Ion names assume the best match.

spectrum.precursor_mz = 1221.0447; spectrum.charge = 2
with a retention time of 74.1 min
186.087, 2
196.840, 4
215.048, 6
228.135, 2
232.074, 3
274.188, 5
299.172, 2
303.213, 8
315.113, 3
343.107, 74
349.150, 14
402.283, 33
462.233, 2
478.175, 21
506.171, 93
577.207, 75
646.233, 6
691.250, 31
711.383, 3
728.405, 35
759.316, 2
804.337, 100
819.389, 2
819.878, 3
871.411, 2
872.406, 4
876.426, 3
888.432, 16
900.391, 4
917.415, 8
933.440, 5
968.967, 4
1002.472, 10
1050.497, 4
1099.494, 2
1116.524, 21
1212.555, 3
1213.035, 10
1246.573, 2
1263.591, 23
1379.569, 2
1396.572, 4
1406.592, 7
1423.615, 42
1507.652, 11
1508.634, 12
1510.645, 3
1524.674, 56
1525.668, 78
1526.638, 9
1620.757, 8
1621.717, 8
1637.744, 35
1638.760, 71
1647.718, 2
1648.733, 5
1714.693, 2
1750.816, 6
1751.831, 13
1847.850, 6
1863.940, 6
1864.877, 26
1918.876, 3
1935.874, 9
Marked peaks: [(186.09, "int(AN)"), (215.05, "b2"), (228.14, "int(NI)"), (299.17, "int(ANI)"), (303.21, "y2"), (315.11, "a3"), (343.11, "b3"), (349.15, "int(YAN)"), (402.28, "y3"), (462.23, "int(YANI)"), (478.18, "a4"), (506.17, "b4"), (577.21, "b5"), (691.25, "b6"), (711.38, "y6-17"), (728.41, "y6"), (804.34, "b7"), (819.39, "y13(2+)"), (871.41, "y7-17"), (888.43, "y7"), (900.39, "b8-17"), (917.42, "b8"), (1002.47, "y8"), (1099.49, "y9-17"), (1116.52, "y9"), (1246.57, "y10-17"), (1263.59, "y10"), (1406.59, "y11-17"), (1423.62, "y11"), (1507.65, "y12-17"), (1524.67, "y12"), (1525.67, "y12 isotope"), (1637.74, "y13"), (1750.82, "y14"), (1847.85, "y15-17"), (1864.88, "y15"), (1918.88, "y16-17")]
ID: C[Pyro-carbamidomethyl]AQYANIITC[Carbamidomethyl]FNNC[Carbamidomethyl]PNDVRK
Conf.: likely, 75%

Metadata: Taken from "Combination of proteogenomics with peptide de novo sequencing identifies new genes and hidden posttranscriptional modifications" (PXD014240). Source species: Sordaria macrospora. Recorded for this sample: strain: R19027 (wild type); genotype: wild type; genome: PRJNA391581; material: mycelium; time: 7 days; medium: BMM liquid medium; method: trypsin digestion, pH 8. Digestion protease: trypsin.